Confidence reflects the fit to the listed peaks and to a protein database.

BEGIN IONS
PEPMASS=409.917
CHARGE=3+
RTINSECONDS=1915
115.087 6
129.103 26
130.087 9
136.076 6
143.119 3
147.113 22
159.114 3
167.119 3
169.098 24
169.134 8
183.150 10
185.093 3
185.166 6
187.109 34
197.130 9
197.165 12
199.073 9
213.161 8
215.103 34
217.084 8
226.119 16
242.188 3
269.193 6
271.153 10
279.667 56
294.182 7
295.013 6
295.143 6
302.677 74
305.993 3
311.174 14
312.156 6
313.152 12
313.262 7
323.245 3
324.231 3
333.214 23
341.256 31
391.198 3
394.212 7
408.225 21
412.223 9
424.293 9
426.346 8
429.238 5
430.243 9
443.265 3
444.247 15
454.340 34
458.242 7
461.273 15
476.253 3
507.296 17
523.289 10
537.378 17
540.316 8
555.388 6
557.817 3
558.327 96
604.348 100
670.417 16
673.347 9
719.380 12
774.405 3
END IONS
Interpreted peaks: y1 (147.113), y3 (333.214), y4 (461.273), y5 (558.327), y5^2 (279.667), y6 (673.347), y7 (774.405), y8^2 (444.247), b2 (242.188), b3 (341.256), b4 (454.340), b5 (555.388), b6 (670.417), y1-18 (129.103), y1-17 (130.087), y4-18 (443.265), y5-18 (540.316), y5-17^2 (271.153), b3-18 (323.245), b3-17 (324.231), b5-18 (537.378), b5-18^2 (269.193), a3 (313.262), a4 (426.346), internal-SV-28 (159.114), internal-SV-18 (169.098), internal-IV-28 (185.166), internal-SV (187.109), internal-TD-18 (199.073), internal-IV (213.161), internal-TD (217.084), internal-PQ (226.119), internal-PQS-18 (295.143), internal-PQS (313.152), internal-PQSV (412.223), internal-VLTD (429.238)
Leading candidate: KIVLTDPQSVK
Estimated probability: 0.99
Chemical formula: C55H98N14O17
Explained intensity: 58%
Source protein: Mitogen-activated protein kinase 6 (MAPK6, Q16659)
Position in protein: 50-60
Stretches of unproven order: K1-I2, S9-V10

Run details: Source organism: Homo sapiens. The protease here was trypsin. Fragmentation was done with HCD.